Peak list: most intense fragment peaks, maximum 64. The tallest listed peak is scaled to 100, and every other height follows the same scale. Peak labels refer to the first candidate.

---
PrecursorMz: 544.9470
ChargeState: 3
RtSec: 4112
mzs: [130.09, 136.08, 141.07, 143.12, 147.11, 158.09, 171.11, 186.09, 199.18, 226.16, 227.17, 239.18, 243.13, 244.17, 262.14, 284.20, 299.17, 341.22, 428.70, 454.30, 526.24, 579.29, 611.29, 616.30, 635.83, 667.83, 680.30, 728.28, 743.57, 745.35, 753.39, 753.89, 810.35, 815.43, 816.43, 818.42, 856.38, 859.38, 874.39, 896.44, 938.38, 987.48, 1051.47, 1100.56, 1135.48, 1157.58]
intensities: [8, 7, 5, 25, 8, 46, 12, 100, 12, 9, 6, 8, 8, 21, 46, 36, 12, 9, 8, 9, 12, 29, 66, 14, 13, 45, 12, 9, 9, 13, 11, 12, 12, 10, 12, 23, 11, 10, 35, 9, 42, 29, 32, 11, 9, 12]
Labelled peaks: 147.11 [y1 +K], 262.14 [y2 +D], 680.30 [y5 +M(ox)RD], 938.38 [y7 +EE], 1051.47 [y8 +L], 526.24 [y8++], 611.29 [y10++ +GL], 667.83 [y11++ +L], 186.09 [b2 +(cam)-AG], 299.17 [b3 +L], 1100.56 [b10], 130.09 [y1-NH3], 616.30 [y5-CH4SO], 745.35 [y6-CH4SO], 874.39 [y7-CH4SO], 987.48 [y8-CH4SO], 1157.58 [y10-CH4SO], 579.29 [y10-CH4SO++], 635.83 [y11-CH4SO++], 158.09 [a2], 143.12 [internal GL-CO], 171.11 [internal GL], 199.18 [internal LL-CO], 227.17 [internal LL], 243.13 [internal LE], 284.20 [internal GLL], 341.22 [internal GLLG]
Assignment: (cam)-AGLLGLLEEM(ox)RDDK, probability 0.70
Neutral mass: 1631.819 Da

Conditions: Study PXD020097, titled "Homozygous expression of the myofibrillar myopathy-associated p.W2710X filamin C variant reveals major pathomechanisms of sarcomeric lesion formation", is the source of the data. The sample originates from Mus musculus. Experimental condition: material: soleus muscle fiber sarcoplasm, laser-microdissected; extract: tryptic digest. The peptides come from proteins digested with trypsin. Acquisition instrument: Q Exactive.